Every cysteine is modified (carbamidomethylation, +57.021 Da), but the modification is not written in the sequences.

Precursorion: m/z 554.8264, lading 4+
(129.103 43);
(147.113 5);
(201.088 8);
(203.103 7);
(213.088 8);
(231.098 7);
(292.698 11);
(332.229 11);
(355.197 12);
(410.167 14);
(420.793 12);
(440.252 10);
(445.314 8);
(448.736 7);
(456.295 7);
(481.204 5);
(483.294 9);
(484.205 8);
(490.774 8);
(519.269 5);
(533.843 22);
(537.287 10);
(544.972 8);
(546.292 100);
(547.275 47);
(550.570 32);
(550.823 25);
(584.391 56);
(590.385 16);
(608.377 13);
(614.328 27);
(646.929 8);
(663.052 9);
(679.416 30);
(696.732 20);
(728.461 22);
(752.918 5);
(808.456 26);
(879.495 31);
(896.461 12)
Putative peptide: KTSDNSKYLLPEKKPLARK
Confidence in the match: 0.99
Formula: C99H170N28O29
Monoisotopic mass: 2215.2689 Da
Error: +3.4 ppm
Bond coverage: 9 of 18
From protein: Ankyrin repeat domain-containing protein 55 (ANKRD55, Q3KP44)
Taxon: Homo sapiens
Precursor neutral mass: 2215.276 Da
Labelled peaks: y1-H2O at 129.103; y1 at 147.113; y5++ at 292.698; internal PEK at 355.197; y7++ at 420.793; internal PEKK at 483.294; b9++ at 519.269; y9++ at 533.843; b14+++ at 544.972; parent-NH3++++ at 550.570; parent-NH3++++ M+1 at 550.823; y5 at 584.391; y10++ at 590.385; y11++ at 646.929; y17+++ at 663.052; y18+++ at 696.732; y12++ at 728.461

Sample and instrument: organism=Homo sapiens. The digestion used trypsin. Which fragmentation method? HCD.